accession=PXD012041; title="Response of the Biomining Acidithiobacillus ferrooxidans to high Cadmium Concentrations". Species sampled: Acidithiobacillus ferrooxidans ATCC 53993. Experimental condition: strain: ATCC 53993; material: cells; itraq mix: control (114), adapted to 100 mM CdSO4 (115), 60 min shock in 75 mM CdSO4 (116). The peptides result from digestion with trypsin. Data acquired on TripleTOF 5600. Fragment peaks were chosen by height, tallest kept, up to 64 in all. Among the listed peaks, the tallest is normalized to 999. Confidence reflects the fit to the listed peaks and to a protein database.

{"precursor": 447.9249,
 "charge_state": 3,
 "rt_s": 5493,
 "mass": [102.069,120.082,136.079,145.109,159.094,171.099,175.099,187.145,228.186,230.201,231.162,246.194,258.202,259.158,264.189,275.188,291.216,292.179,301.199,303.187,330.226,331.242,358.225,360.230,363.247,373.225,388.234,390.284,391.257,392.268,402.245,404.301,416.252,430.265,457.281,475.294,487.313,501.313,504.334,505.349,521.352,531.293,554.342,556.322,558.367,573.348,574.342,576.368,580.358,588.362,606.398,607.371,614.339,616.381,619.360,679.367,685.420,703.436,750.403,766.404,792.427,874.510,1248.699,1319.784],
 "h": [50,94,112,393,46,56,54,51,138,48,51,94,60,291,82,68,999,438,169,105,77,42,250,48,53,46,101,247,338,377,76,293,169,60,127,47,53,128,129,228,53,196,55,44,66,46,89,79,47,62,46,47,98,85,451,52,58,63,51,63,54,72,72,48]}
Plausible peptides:
1. [iTRAQ4plex]-FVIDM[Oxidation]ATLK[iTRAQ4plex] (99%)
PTMs: an iTRAQ 4-plex tag on the N-terminus, oxidation on M5 and an iTRAQ 4-plex tag on K9
Formula: C56[13C]6H104N12[15N]2O16S
Precursor error: -6.6 ppm
Intensity explained: 37%
Bonds covered: 6 of 8
Marked peaks: y1 (291.216), y2 (404.301), y3 (505.349), b1 (292.179), b3 (504.334), b4 (619.360), imm(F) (120.082), tag ion (145.109)